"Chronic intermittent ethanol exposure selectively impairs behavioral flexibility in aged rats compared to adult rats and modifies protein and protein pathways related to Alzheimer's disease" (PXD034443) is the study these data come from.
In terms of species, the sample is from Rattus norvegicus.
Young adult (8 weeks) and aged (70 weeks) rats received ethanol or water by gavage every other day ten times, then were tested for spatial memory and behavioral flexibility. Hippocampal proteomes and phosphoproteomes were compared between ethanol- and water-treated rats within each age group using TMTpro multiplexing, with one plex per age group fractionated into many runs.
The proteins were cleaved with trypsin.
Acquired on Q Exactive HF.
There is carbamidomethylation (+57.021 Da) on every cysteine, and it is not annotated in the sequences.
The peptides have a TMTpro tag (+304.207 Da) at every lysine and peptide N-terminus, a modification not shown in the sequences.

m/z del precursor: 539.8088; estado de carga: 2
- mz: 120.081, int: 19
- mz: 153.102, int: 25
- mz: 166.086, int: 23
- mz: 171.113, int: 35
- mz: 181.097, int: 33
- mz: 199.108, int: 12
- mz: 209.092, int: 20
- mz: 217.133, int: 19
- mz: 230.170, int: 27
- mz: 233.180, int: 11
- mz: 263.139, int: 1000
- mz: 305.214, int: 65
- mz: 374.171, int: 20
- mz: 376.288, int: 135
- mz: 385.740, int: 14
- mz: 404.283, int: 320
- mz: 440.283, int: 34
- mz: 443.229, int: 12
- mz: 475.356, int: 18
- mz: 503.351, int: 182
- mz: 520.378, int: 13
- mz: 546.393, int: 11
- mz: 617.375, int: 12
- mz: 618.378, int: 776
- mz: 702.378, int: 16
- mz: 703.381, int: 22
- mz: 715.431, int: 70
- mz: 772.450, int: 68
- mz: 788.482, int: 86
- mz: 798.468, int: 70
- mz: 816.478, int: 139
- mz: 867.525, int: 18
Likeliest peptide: VVDPTPF (confidence 99%)
Modifications: only the fixed ones
Molecular formula: C45[13C]7H80N8[15N]2O14
Intensity explained: 90%
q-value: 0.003
Precursor neutral mass: 1077.603 Da
Order not fixed by the main ion series: none
Assigned peaks: 166.086 [y1 +F], 263.139 [y2 +P], 404.283 [b1 +V], 503.351 [b2 +V], 618.378 [b3 +D], 715.431 [b4 +P], 816.478 [b5 +T], 443.229 [y4-H2O], 798.468 [b5-H2O], 376.288 [a1], 475.356 [a2], 788.482 [a5], 171.113 [int. PT-CO], 181.097 [int. PT-H2O], 199.108 [int. PT], 120.081 [immonium F], 305.214 [tag ion]